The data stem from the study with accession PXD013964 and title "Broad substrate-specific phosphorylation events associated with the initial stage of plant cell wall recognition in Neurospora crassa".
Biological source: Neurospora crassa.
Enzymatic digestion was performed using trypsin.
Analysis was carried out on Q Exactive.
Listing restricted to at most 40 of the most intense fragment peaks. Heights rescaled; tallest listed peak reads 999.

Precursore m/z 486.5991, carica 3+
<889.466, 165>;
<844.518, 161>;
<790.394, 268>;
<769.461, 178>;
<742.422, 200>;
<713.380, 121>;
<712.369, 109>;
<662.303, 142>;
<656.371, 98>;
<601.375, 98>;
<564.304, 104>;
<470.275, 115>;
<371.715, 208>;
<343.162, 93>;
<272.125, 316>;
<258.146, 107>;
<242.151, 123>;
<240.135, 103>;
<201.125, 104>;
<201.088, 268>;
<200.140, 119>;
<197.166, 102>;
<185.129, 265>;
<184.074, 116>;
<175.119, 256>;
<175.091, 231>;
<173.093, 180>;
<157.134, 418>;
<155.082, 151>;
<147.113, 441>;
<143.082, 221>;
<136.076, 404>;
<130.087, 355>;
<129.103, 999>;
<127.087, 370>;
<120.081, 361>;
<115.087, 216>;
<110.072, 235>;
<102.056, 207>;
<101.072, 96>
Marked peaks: 101.072 imm(Q), 102.056 imm(E), 129.103 y1-H2O, 130.087 y1-NH3, 147.113 y1, 157.134 a2, 185.129 b2, 258.146 y2-H2O, 272.125 int(AAE), 343.162 int(AAEA), 662.303 y5, 790.394 y6, 889.466 y7
Sequences that fit:
1) LAAEALVKEQEEK - 90%
Elemental formula: C63H108N16O23; Calculated mass: 1456.7773 Da; Intensity explained: 44%; Bond coverage: 5 of 12; Protein: Eukaryotic translation initiation factor 5B (NCU05270, Q7S829); Position in protein: 359-371